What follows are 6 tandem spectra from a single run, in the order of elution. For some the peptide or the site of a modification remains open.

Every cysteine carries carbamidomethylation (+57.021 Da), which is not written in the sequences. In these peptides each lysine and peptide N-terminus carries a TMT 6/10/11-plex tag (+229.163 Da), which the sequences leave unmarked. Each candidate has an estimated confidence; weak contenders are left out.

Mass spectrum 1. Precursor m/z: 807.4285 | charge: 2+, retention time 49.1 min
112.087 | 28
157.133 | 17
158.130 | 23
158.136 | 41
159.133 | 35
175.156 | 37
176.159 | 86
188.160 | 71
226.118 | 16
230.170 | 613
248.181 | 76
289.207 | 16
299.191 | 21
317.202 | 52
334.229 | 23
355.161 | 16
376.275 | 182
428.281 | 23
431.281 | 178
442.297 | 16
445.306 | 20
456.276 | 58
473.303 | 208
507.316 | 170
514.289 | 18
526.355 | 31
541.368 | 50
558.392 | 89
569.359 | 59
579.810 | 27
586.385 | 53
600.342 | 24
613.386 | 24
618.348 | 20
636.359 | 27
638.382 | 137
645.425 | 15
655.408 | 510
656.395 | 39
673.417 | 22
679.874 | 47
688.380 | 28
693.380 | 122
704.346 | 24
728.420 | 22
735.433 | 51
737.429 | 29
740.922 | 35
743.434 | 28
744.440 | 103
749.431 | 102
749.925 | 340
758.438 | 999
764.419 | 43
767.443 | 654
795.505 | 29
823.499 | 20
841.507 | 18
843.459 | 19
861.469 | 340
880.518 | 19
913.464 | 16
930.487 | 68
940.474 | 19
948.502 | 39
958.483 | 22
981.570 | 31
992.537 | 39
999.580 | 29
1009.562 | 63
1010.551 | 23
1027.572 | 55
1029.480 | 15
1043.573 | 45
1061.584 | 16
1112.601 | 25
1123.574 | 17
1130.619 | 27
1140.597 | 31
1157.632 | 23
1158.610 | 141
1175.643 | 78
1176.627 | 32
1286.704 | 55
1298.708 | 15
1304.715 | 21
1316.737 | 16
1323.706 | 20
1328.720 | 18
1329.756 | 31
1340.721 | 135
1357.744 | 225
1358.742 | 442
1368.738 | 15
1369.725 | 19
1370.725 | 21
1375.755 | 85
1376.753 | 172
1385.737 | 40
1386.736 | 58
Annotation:
376.28	y1 +K
507.32	y2 +M
636.36	y3 +E
693.38	y4 +G
764.42	y5 +A
861.47	y6 +P
317.20	b1 +S
473.30	b2 +R
586.39	b3 +L
618.35	y3-18
843.46	y6-18
930.49	y7-98
1043.57	y8-98
600.34	y9-98^2
456.28	b2-17
569.36	b3-17
655.41	b4-98
823.50	b6-98
880.52	b7-98
1009.56	b8-98
1140.60	b9-98
289.21	a1
445.31	a2
558.39	a3
758.44	p-98^2
226.12	PAG internal
355.16	PAGE internal
112.09	immonium R-17
230.17	tag ion
Putative IDs:
  SRLS[Phospho]PAGEMK (99%)
Matched intensity: 46% | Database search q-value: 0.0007 | Order not shown by the fragments: none

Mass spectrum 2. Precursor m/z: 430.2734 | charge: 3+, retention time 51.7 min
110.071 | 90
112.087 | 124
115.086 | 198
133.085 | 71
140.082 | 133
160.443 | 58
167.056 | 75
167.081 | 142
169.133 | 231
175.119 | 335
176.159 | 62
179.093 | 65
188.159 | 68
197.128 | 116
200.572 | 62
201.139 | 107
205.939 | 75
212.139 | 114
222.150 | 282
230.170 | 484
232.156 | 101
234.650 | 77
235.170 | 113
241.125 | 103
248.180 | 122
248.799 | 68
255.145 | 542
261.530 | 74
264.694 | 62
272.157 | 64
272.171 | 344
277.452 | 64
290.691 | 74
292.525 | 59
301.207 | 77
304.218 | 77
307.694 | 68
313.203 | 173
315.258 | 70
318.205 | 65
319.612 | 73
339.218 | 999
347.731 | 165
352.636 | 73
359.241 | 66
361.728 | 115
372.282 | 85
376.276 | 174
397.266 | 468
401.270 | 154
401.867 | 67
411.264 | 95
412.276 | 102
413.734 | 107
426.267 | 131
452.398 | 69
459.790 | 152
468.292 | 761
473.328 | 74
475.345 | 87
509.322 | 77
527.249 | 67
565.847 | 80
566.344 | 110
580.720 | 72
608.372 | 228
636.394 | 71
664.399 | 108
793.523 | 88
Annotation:
175.12	y1 +R
272.17	y2 +P
468.29	y4 +PV
234.65	y4^2
222.15	b2^2 +GR
313.20	b4^2 +LS[Dehydrated]
361.73	b5^2 +P
411.26	b6^2 +V
459.79	b7^2 +P
509.32	b8^2 +V
255.15	y2-17
426.27	b2-17
608.37	b4-17
112.09	immonium R-17
230.17	tag ion
Putative IDs:
  GRLS[Dehydrated]PVPVPR (90%)
Matched intensity: 38% | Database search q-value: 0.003 | Order not shown by the fragments: G1-R2, L3-S4

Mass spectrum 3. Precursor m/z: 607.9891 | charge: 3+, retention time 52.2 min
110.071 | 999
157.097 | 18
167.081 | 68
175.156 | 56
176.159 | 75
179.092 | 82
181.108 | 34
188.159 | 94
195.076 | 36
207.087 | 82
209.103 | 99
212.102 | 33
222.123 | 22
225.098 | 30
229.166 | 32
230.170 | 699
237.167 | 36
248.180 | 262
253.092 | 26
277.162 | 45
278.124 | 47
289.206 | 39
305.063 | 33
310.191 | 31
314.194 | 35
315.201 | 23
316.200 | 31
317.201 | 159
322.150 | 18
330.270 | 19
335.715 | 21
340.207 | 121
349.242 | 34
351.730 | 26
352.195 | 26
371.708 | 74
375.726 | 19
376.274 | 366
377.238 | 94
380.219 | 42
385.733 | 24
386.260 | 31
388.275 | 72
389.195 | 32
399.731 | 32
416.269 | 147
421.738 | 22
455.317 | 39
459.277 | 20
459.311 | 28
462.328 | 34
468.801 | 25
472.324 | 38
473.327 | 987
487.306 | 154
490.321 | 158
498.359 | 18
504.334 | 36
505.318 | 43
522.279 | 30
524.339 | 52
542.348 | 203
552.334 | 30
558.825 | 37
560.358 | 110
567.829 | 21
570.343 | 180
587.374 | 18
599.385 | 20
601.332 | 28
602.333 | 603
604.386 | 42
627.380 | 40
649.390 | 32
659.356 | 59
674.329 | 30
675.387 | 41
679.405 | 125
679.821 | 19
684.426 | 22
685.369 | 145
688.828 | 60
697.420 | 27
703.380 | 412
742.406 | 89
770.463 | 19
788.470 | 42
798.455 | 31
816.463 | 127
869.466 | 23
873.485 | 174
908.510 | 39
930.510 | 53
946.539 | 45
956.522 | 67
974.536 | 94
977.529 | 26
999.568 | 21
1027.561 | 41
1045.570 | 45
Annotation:
376.27	y1 +K
473.33	y2 +P
237.17	y2^2
389.20	y4^2 +HS[Phospho]
317.20	b1 +S
416.27	b2 +V
487.31	b3 +A
602.33	b4 +D
703.38	b5 +T
816.46	b6 +L
873.49	b7 +G
974.54	b8 +T
1045.57	b9 +A
455.32	y2-18
542.35	y3-98
679.41	y4-98
340.21	y4-98^2
375.73	y5-98^2
908.51	y7-98
685.37	b5-18
798.46	b6-18
956.52	b8-18
1027.56	b9-18
289.21	a1
388.28	a2
459.31	a3
675.39	a5
788.47	a6
946.54	a8
181.11	AH-28 internal
209.10	AH internal
305.06	HS[Phospho] internal
110.07	immonium H
230.17	tag ion
Putative IDs:
  SVADTLGTAHS[Phospho]PK (99%)
Matched intensity: 67% | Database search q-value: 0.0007 | Cleavage: one end was not made by the enzyme | Order not shown by the fragments: H10-S11

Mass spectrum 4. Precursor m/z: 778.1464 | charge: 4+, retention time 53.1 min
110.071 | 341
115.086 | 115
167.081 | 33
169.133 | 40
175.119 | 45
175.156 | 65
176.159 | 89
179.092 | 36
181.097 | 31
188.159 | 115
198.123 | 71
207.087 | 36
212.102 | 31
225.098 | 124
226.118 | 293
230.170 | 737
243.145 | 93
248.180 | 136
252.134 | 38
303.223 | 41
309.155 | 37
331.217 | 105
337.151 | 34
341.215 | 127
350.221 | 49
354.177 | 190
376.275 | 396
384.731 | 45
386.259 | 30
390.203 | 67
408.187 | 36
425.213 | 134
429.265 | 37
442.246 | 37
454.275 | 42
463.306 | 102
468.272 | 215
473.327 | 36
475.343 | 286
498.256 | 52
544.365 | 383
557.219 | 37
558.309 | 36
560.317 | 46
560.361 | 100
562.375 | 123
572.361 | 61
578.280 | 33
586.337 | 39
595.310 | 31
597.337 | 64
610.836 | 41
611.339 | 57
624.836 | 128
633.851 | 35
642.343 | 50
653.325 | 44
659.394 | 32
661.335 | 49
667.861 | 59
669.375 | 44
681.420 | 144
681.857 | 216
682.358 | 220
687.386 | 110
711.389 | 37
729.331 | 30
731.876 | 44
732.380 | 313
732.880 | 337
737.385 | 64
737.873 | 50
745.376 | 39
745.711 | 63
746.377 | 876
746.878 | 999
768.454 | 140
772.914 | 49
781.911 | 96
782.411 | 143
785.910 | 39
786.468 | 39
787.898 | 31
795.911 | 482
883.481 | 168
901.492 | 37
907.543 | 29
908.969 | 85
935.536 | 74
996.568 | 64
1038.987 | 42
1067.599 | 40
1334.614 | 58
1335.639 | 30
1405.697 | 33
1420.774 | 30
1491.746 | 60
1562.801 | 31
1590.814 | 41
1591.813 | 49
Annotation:
376.28	y1 +K
475.34	y2 +V
642.34	y3 +S[Phospho]
390.20	y4^2 +H
1038.99	y16^2
331.22	b1 +T
578.28	b3 +CS
935.54	b4 +K
468.27	b4^2
560.32	b6^2 +PS
624.84	b7^2 +E
681.86	b8^2 +N
1491.75	b9 +E
746.38	b9^2
1590.81	b10 +V
795.91	b10^2
544.37	y3-98
681.42	y4-98
341.22	y4-98^2
768.45	y5-98
384.73	y5-98^2
883.48	y6-98
442.25	y6-98^2
996.57	y7-98
1067.60	y8-98
1420.77	y11-98
303.22	a1
907.54	a4
198.12	PQ-28 internal
207.09	SH-18 internal
225.10	SH internal
226.12	PQ internal
354.18	PQQ internal
425.21	PQQA internal
557.22	PSENE internal
653.33	PQQAID internal
110.07	immonium H
230.17	tag ion
682.36	b8^2+i
746.88	b9^2+i
1591.81	b10+i
Putative IDs:
  TCSKPSENEVPQQAIDSHS[Phospho]VK with an M+1 precursor (99%)
Matched intensity: 66% | Order not shown by the fragments: C2-S3, P11-S17

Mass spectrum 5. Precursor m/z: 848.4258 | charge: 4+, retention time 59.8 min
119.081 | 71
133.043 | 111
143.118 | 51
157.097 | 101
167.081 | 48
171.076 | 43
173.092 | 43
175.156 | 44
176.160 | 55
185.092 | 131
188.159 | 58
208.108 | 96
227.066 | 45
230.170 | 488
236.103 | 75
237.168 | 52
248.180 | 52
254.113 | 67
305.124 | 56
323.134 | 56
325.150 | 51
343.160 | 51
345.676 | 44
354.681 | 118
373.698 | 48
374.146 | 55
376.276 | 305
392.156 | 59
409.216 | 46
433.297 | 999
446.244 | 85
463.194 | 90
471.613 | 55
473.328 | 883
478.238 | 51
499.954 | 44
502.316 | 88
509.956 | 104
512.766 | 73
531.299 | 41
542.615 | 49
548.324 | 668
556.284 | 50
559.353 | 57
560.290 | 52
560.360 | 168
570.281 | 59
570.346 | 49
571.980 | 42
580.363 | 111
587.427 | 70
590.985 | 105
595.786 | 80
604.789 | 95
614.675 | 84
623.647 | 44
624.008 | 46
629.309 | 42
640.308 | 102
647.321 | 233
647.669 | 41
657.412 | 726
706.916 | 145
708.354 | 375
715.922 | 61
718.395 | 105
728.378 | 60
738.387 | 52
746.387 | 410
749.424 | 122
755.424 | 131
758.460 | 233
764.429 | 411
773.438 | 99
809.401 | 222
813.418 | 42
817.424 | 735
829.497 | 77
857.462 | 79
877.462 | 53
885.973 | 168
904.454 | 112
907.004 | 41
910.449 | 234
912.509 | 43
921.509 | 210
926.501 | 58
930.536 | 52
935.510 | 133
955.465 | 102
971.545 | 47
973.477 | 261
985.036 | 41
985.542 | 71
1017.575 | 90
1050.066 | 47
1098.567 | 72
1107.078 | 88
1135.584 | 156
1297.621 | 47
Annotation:
376.28	y1 +K
433.30	y2 +G
548.32	y3 +N[Deamidated]
708.35	y4 +C
354.68	y4^2
809.40	y5 +T
587.43	b1 +K
502.32	b5^2
580.36	b6^2 +R
715.92	b9^2 +PSS
773.44	b10^2 +D
531.30	y3-17
706.92	b9-18^2
764.43	b10-18^2
857.46	b12-18^2
885.97	b13-18^2
935.51	b14-18^2
985.04	b15-18^2
1107.08	b17-17^2
1135.58	b18-17^2
325.15	VEN-18 internal
343.16	VEN internal
133.04	immonium C(cam)
230.17	tag ion
985.54	b15-18^2+i
Putative IDs:
  KLSSERPSSDGEGVVENGIT[Phospho]TCN[Deamidated]GK with an M+1 precursor (30%)

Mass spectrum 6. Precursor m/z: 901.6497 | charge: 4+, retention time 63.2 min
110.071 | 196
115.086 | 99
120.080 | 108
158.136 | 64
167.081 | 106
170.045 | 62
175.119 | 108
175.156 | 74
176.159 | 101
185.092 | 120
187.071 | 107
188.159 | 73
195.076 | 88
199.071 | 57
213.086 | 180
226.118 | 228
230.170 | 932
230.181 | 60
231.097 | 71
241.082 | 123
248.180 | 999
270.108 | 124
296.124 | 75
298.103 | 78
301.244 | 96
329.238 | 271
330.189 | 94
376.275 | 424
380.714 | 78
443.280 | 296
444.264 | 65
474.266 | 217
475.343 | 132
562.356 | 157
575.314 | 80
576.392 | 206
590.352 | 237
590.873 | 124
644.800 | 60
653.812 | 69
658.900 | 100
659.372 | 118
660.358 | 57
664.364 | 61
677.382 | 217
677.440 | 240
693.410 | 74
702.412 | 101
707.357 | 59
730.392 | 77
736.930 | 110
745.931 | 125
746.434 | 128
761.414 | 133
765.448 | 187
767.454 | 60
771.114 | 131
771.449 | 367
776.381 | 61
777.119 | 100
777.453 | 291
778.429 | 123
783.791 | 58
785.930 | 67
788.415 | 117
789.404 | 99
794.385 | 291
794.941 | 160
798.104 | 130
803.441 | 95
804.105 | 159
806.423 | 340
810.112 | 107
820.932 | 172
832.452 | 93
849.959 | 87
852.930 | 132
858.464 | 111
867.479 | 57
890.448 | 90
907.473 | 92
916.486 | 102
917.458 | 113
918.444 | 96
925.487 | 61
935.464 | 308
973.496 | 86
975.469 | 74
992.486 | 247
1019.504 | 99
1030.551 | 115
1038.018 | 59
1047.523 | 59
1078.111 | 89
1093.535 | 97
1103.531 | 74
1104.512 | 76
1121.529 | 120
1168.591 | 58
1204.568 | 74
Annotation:
175.12	y1 +R
329.24	b1 +V
443.28	b2 +N
590.35	b3 +F
677.38	b4 +S
806.42	b5 +E
935.46	b6 +E
992.49	b7 +G
1121.53	b8 +E
659.37	b4-18
660.36	b4-17
788.42	b5-18
789.40	b5-17
917.46	b6-18
918.44	b6-17
975.47	b7-17
1104.51	b8-17
1204.57	b9-18
301.24	a1
562.36	a3
778.43	a5
907.47	a6
1093.54	a8
110.07	immonium H
120.08	immonium F
230.17	tag ion
Putative IDs:
  VNFSEEGETEEDDQDS[Phospho]S[Phospho]HSSVTTVKAR with an M+2 precursor (15%)
  VNFSEEGETEEDDQDSSHS[Phospho]S[Phospho]VTTVKAR with an M+2 precursor (10%)
  VNFSEEGETEEDDQDS[Phospho]SHS[Phospho]SVTTVKAR with an M+2 precursor (10%)
  VNFSEEGETEEDDQDSS[Phospho]HS[Phospho]SVTTVKAR with an M+2 precursor (10%)

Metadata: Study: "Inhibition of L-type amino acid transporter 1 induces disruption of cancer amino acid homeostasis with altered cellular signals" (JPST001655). Organism of origin: Homo sapiens. Experimental condition: material: biliary tract cancer cells; strain: KKU-100; time: 30 min; extract: Fe(III)-IMAC phosphopeptide enrichment. Proteins were digested with trypsin. Spectra were acquired on Q Exactive.